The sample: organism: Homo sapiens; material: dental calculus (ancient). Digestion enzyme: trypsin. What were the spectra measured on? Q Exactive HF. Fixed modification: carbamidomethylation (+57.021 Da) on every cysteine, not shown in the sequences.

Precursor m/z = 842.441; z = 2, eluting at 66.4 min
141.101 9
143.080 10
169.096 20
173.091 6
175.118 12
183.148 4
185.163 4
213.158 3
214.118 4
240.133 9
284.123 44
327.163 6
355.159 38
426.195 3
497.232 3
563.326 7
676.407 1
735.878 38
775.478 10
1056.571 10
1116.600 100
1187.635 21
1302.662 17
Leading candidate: AAAPAN[Deamidated]APEDVIAFVAR
Reliability: 99%
Elemental formula: C75H118N20O24
Theoretical neutral mass: 1682.8628 Da
Bond coverage: 9 of 16
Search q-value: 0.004
Ion assignments: int. AP-CO (141.10), b2 (143.08), int. AP (169.10), y1 (175.12), int. VI-CO (185.16), int. VI (213.16), b3 (214.12), int. AAP (240.13), int. PAN[Deamidated] (284.12), int. APAN[Deamidated] (355.16), b6 (497.23), y5 (563.33), y6 (676.41), y14++ (735.88), y7 (775.48), y10 (1116.60), y11 (1187.64), y12 (1302.66)